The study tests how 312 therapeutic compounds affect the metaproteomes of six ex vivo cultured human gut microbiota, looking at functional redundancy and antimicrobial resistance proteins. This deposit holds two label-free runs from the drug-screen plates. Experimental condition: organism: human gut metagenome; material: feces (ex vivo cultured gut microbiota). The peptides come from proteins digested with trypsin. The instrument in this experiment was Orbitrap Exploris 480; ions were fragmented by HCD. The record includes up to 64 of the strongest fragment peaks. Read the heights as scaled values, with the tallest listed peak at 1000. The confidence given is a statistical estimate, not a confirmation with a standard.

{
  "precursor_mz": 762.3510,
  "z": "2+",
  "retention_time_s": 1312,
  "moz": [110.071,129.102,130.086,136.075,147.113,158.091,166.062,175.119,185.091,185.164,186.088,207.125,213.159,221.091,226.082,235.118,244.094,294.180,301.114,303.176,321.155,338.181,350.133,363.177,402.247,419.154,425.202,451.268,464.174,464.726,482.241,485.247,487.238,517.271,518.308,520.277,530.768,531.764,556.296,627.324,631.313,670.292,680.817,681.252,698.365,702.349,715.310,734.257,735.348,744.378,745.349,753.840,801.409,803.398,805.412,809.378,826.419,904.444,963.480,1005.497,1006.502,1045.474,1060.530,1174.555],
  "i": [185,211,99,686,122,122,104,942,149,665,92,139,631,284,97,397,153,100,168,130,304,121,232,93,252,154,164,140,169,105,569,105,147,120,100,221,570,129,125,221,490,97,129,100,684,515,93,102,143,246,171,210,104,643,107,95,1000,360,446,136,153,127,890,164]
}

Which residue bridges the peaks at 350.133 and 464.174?
The difference is 114.041, which corresponds to asparagine (N), residue mass 114.043.

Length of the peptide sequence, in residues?
13 amino acid residues.

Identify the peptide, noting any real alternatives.
- YGENPHQAAAFYR (prob. 99%)

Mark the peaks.
110.071 immonium H, 136.075 immonium Y, 158.091 y1-17, 175.119 y1, 207.125 int. PH-28, 221.091 b2, 226.082 int. EN-18, 235.118 int. PH, 244.094 int. EN, 301.114 int. GEN, 321.155 y2-17, 338.181 y2, 350.133 b3, 363.177 int. PHQ, 464.174 b4, 482.241 y8^2, 485.247 y3, 530.768 y9^2, 556.296 y4, 627.324 y5, 680.817 y12^2, 681.252 b6-17, 698.365 y6, 753.840 precursor-17^2, 809.378 y7-17, 826.419 y7, 963.480 y8, 1060.530 y9, 1174.555 y10

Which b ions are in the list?
b2, b3 and b4.

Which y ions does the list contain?
y1, y2, y3, y4, y5, y6, y7, y8, y9, y10 and y12.